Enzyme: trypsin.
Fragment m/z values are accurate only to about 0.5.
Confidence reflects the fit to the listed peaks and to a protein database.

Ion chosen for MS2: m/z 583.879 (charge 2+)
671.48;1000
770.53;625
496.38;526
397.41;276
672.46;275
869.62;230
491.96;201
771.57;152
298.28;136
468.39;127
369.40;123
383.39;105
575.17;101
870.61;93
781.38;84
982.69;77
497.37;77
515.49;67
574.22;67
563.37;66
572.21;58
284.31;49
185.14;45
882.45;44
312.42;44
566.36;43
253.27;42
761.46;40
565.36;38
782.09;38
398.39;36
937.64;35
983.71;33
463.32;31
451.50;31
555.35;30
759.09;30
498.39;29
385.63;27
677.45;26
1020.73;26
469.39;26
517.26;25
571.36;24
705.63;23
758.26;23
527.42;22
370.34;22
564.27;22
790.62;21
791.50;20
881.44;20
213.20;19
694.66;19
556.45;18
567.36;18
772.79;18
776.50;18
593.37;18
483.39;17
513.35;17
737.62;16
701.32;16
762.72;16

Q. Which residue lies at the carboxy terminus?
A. That is lysine (K).

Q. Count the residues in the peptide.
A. The peptide has 12 residues.

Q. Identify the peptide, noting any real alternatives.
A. LALVVPGSGLIK
P(correct): 95%

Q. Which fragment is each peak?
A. y7 671.48, y8 770.53, b5 496.38, b4 397.41, y7 isotope 672.46, y9 869.62, y10^2+ 491.96, y8 isotope 771.57, b3 298.28, a5 468.39, a4 369.40, parent-H2O^2+ 575.17, y9 isotope 870.61, y10 982.69, b5 isotope 497.37, b2 185.14, b4 isotope 398.39, y10 isotope 983.71, b11 1020.73, y5 517.26, y11^2+ 527.42, b9-H2O 776.50

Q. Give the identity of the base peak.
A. Peak m/z 671.48 -> y7: the last 7 residues (PGSGLIK), charge 1+.

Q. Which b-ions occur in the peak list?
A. b2, b3, b4, b5 and b11.

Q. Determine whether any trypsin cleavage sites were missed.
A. No missed cleavages.